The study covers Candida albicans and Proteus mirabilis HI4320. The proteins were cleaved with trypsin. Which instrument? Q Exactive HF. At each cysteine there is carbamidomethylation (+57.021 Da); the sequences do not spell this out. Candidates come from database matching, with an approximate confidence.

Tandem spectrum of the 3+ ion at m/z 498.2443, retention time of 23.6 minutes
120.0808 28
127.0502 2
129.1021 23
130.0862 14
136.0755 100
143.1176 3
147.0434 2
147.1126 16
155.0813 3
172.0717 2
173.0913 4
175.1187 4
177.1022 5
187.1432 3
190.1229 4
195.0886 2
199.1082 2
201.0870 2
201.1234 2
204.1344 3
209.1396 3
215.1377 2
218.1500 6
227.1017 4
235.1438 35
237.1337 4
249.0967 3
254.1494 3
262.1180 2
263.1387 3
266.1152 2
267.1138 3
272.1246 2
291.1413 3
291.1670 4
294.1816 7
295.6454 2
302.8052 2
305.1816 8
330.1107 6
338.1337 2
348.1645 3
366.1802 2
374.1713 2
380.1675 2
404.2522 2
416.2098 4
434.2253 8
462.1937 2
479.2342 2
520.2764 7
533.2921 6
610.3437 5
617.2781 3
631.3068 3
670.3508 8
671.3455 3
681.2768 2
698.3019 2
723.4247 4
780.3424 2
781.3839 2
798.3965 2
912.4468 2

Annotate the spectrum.
147.1126 y1 +K; 218.1500 y2 +A; 305.1816 y3 +S; 434.2253 y4 +E; 533.2921 y5 +V; 670.3508 y6 +H; 912.4468 y8 +NQ; 263.1387 b2 +YV; 129.1021 y1-18; 130.0862 y1-17; 201.1234 y2-17; 416.2098 y4-18; 781.3839 y7-17; 235.1438 a2; 172.0717 int GGG; 209.1396 int HV-28; 237.1337 int HV; 262.1180 int FN; 380.1675 int NQH; 479.2342 int NQHV; 120.0808 Imm-F; 136.0755 Imm-Y

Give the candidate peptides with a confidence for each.
YVGGGFNQHVESAK
Probability correct: 99%
Next best: none close

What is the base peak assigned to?
The ion at m/z 136.0755 is Imm-Y, corresponding to the immonium ion of tyrosine.

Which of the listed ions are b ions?
b2.

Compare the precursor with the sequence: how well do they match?
With a calculated m/z of 498.2442, the error comes to +0.3 ppm.

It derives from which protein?
tRNA sulfurtransferase (thiI, B4EU34, Proteus mirabilis), residues 127 to 140.